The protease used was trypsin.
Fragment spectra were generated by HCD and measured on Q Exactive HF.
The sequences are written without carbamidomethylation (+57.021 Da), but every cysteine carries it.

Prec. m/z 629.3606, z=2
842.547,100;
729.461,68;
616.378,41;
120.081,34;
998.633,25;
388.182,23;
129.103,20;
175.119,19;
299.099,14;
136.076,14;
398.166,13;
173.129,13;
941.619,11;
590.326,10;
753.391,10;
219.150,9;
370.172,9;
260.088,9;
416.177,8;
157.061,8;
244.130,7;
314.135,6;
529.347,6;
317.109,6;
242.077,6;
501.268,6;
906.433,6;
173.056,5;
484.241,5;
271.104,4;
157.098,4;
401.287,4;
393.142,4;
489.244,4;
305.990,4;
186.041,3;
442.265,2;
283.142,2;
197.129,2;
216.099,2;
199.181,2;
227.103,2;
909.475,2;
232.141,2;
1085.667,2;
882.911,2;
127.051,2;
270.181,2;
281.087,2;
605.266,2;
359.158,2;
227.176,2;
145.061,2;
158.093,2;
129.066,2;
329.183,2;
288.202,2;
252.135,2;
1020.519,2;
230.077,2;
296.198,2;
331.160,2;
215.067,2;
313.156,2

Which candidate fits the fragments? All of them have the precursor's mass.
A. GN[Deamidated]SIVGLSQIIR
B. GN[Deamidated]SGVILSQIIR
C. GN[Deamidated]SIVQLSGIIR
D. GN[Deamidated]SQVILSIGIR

GN[Deamidated]SGVILSQIIR, candidate B. Number of matched b and y ions: 10 for A, 14 for B, 7 for C and 6 for D.

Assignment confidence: 98%
Fragment annotation:
internal GV-CO 129.103
a2 145.061
internal GV 157.098
y1-NH3 158.093
b2 173.056
y1 175.119
internal IL-CO 199.181
internal SQ 216.099
internal IL 227.176
b3-H2O 242.077
internal SGV 244.130
b3 260.088
internal GVI 270.181
y2 288.202
b4-H2O 299.099
b4 317.109
internal LSQ 329.183
internal N[Deamidated]SGV 359.158
a5 388.182
b5-H2O 398.166
y3 401.287
b5 416.177
internal ILSQ 442.265
y4 529.347
y5 616.378
y6 729.461
y7 842.547
y8 941.619
y9 998.633
y10 1085.667